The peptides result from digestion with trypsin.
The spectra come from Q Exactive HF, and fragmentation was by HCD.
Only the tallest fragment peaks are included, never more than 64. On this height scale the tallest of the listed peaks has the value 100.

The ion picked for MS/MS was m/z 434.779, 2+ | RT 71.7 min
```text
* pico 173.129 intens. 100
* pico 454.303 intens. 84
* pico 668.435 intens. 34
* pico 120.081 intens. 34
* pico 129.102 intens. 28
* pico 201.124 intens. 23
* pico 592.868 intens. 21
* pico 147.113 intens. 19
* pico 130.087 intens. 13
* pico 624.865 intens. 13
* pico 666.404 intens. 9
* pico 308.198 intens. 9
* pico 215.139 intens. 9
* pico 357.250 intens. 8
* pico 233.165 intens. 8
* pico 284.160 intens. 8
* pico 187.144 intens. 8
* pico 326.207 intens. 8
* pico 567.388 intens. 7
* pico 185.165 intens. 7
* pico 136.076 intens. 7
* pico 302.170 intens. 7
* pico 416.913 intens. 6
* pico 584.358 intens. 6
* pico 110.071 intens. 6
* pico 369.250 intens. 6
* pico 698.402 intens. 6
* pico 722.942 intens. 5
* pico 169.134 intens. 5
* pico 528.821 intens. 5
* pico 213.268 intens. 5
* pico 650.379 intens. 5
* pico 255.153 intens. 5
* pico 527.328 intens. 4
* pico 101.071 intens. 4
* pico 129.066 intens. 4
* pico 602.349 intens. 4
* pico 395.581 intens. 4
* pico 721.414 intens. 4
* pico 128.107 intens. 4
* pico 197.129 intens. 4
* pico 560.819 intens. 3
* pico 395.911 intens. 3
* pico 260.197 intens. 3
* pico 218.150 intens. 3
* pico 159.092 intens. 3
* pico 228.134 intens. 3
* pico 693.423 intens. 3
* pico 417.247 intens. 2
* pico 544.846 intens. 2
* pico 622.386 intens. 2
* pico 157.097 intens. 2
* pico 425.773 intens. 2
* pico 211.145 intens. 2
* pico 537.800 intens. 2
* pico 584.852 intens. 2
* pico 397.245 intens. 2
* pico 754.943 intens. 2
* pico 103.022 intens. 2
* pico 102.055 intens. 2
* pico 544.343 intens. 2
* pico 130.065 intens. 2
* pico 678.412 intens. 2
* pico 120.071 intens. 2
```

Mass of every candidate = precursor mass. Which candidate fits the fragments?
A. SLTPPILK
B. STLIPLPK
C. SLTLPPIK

C, i.e. SLTLPPIK. How many b and y ions does each candidate match? 6 for A, 5 for B and 8 for C.

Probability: 99%
Marked peaks: 147.113 y1 | 260.197 y2 | 357.250 y3 | 454.303 y4 | 567.388 y5 | 668.435 y6 | 201.124 b2 | 302.170 b3 | 129.102 y1-H2O | 130.087 y1-NH3 | 326.207 y6-NH3++ | 284.160 b3-H2O | 397.245 b4-H2O | 173.129 a2 | 425.773 prec-H2O++ | 187.144 internal LT-CO | 197.129 internal LT-H2O | 211.145 internal LP | 215.139 internal LT | 308.198 internal LPP